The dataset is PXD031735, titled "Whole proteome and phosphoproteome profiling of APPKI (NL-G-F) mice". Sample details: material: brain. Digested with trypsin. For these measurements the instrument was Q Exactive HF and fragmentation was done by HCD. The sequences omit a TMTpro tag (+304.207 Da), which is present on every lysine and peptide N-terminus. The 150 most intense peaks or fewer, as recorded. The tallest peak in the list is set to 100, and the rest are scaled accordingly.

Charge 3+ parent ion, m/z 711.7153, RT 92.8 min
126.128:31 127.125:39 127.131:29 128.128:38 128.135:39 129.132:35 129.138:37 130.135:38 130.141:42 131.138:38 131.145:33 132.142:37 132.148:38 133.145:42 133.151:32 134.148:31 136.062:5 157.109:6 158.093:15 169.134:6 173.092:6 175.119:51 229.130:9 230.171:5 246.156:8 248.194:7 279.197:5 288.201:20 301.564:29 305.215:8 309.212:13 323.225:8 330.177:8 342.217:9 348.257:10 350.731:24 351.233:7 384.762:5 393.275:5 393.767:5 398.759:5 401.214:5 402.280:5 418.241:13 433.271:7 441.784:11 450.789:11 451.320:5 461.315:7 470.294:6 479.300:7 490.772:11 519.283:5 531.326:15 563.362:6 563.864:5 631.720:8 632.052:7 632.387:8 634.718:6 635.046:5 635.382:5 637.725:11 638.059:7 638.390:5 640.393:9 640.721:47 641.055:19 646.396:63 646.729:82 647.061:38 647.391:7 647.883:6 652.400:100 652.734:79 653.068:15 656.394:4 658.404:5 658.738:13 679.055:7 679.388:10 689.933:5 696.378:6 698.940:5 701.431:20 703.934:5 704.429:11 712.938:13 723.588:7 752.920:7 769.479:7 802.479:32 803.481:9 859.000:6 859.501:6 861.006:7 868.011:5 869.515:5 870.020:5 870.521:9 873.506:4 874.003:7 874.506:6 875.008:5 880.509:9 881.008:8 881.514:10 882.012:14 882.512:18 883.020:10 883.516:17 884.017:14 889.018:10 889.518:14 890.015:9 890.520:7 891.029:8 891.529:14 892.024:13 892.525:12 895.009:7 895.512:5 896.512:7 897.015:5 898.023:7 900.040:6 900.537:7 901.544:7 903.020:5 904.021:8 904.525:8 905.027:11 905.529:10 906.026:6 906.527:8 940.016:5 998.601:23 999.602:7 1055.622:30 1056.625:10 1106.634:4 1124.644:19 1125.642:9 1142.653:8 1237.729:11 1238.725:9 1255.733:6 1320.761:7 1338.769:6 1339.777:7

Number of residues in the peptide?
16 amino acid residues.

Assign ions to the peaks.
y(1) 175.119 | y(2) 246.156 | y(4) 418.241 | y(5) 531.326 | y(7) 701.431 | y(8) 802.479 | y(10) 998.601 | y(11) 1055.622 | b(1) 461.315 | b(2)^2+ 309.212 | y(1)-H2O 157.109 | y(1)-NH3 158.093 | y(2)-NH3 229.130 | y(3)-NH3 330.177 | y(4)-NH3 401.214 | y(7)-H2O^2+ 342.217 | y(12)-H3PO4 1124.644 | y(13)-H3PO4 1237.729 | b(3)-H3PO4^2+ 350.731 | b(5)-H3PO4^2+ 490.772 | b(6)-H3PO4^2+ 519.283 | b(10)-H3PO4^2+ 696.378 | b(11)-H3PO4^2+ 752.920 | prec-H3PO4^3+ 679.055 | tag ion 305.215 | tag reporter 126.128 | tag reporter 127.125 | tag reporter 127.131 | tag reporter 128.128 | tag reporter 128.135 | tag reporter 129.132 | tag reporter 129.138 | tag reporter 130.135 | tag reporter 130.141 | tag reporter 131.138 | tag reporter 131.145 | tag reporter 132.142 | tag reporter 132.148 | tag reporter 133.145 | tag reporter 133.151 | tag reporter 134.148 | b(3)-H3PO4^2+ M+1 351.233 | prec-H3PO4^3+ M+1 679.388 | y(8) M+1 803.481 | y(10) M+1 999.602 | y(11) M+1 1056.625 | y(12)-H3PO4 M+1 1125.642 | y(13)-H3PO4 M+1 1238.725

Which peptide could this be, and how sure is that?
RRT[Phospho]LS[Phospho]GPVTGLLATAR
Certainty: 99%
Close rivals: n/a

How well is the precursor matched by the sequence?
The expected m/z is 711.7137, making the error +2.2 ppm.

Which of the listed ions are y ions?
y1, y2, y4, y5, y7, y8, y10 and y11.

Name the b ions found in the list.
b1 and b2.

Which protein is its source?
Caskin-1 (Caskin1, Q6P9K8), residues 1065 to 1080.